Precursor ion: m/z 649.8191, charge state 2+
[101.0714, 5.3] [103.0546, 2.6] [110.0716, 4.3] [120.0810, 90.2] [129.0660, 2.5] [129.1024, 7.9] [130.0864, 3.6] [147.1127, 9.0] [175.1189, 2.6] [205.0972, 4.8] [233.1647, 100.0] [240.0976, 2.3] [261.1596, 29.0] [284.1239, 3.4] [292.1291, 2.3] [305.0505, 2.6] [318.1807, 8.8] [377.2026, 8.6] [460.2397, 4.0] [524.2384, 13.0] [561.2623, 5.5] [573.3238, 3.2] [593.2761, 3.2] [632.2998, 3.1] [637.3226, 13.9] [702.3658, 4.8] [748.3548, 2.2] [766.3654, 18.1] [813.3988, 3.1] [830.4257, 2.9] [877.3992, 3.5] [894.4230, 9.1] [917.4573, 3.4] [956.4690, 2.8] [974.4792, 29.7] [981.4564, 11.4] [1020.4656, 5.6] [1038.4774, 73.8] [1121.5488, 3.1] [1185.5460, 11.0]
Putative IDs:
- LFGSQEIM(+15.99)TEK, probability 99%
Calculated monoisotopic mass: 1297.6224 Da
From protein: Histone acetyltransferase KAT6A (KAT6A, Q92794)
Residues: 470-480
Protein's organism: Homo sapiens
Order not shown by the fragments: T9-E10
Annotation: imm. Q = 101.0714; imm. F = 120.0810; y(1)-H2O = 129.1024; y(1)-NH3 = 130.0864; y(1) = 147.1127; int FG = 205.0972; a(2) = 233.1647; b(2) = 261.1596; int FGS = 292.1291; b(3) = 318.1807; y(3) = 377.2026; y(4)-CH4SO = 460.2397; y(4) = 524.2384; y(5)-CH4SO = 573.3238; y(10) 2+ = 593.2761; y(5) = 637.3226; y(6)-CH4SO = 702.3658; y(6)-H2O = 748.3548; y(6) = 766.3654; y(7)-CH4SO = 830.4257; y(7)-NH3 = 877.3992; y(7) = 894.4230; y(8)-CH4SO = 917.4573; y(9)-CH4SO = 974.4792; y(8) = 981.4564; y(9)-H2O = 1020.4656; y(9) = 1038.4774; y(10)-CH4SO = 1121.5488; y(10) = 1185.5460

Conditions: Organism of origin: Homo sapiens. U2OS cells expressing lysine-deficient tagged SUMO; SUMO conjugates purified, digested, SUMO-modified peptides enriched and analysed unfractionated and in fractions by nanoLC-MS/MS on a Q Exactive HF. Digestion: trypsin. The experiment used HCD for fragmentation.